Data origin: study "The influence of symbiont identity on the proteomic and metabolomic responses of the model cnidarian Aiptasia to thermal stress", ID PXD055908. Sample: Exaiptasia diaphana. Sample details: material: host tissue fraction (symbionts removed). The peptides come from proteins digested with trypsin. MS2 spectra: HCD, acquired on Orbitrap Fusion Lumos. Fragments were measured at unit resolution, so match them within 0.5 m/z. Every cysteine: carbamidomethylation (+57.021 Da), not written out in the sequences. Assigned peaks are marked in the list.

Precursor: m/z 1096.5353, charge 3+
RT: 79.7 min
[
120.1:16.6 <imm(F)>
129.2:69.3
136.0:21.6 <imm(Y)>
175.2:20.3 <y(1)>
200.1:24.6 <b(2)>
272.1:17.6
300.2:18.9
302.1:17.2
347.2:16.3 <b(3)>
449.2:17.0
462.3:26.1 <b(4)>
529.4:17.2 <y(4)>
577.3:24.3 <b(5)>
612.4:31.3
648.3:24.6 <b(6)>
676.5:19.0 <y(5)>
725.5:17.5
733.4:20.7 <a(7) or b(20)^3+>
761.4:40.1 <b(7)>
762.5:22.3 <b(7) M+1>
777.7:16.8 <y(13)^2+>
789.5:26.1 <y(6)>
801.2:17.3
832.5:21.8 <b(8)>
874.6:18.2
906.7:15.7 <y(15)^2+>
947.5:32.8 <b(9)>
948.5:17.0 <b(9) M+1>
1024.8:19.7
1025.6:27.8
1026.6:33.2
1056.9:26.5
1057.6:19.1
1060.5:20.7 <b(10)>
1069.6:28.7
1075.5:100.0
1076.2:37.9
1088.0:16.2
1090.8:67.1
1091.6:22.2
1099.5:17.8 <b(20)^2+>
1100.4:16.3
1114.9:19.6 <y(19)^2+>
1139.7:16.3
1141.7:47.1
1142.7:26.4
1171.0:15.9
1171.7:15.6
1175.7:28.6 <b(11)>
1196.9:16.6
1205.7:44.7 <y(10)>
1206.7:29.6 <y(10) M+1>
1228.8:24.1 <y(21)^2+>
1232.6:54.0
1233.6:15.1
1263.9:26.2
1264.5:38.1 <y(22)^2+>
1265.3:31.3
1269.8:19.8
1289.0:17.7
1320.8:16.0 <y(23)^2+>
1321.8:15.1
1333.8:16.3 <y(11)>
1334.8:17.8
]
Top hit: KAFDDAIADLDSVDEEGYKDSTLIM(ox)QLLR (prob. 99%)
Modifications: oxidation on M25; Chemical formula: C142H227N35O52S; Mass error: -2.3 ppm; Matched intensity: 41%; Backbone bonds with an ion: 19 of 28; Precursor neutral mass: 3286.584 Da; Residues whose order the peaks leave open: K1-A2, S12-D14, G17-Y18, S21-L23, Q26-L28